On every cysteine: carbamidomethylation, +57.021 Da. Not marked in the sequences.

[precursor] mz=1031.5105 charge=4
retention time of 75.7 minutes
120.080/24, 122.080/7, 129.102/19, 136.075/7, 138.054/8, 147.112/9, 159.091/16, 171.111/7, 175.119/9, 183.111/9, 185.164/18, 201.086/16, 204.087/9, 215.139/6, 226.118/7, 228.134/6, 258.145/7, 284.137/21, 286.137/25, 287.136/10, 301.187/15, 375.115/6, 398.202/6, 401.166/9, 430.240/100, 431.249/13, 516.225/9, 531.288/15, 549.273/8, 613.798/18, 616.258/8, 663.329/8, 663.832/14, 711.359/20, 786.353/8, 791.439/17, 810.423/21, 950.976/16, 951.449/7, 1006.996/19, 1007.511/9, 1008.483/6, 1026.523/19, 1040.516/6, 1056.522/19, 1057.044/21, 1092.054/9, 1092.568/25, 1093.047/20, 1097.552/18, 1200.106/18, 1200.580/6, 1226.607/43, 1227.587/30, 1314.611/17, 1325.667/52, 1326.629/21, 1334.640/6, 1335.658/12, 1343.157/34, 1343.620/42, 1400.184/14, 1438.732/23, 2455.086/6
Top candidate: ADVTEGPDKLAEVIGDDSQAVICATGFRPGFDIFTPWK
How sure: very likely
Lower-ranked matches: none
Monoisotopic mass: 4122.0044 Da; Explained intensity: 53%; Observed mass: 4122.013 Da; Residues the ladder does not order: A1-V3, T4-E5, G6-A11, D16-Q19, I22-D32, I33-F34, P36-W37
Ions assigned: 120.08 = imm(F); 129.10 = y1-H2O; 147.11 = y1; 159.09 = imm(W); 171.11 = internal IG; 201.09 = internal AE; 258.15 = a3; 284.14 = internal PW; 286.14 = b3; 375.12 = internal GDDS; 398.20 = internal GPDK; 401.17 = internal IGDD; 430.24 = y3; 516.23 = b5; 531.29 = y4; 549.27 = b11^2; 613.80 = b12^2; 663.33 = b13^2; 711.36 = b14-NH3^2; 791.44 = y6; 1007.00 = y17^2; 1008.48 = b10-H2O; 1056.52 = y18^2; 1092.05 = y19^2; 1097.55 = b11; 1314.61 = y23^2; 1325.67 = b13; 1334.64 = y24-NH3^2; 1343.16 = y24^2; 1438.73 = b14

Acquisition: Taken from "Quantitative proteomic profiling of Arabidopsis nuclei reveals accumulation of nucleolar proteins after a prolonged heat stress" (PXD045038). The origin of the sample is Arabidopsis thaliana. Conditions of this sample: strain: Col-0; material: seedling nuclei; time: 15-day-old seedlings; medium: MS medium with 1% sucrose; extract: nuclear protein extract. The proteins had been digested by trypsin. The spectra were recorded on Q Exactive Plus.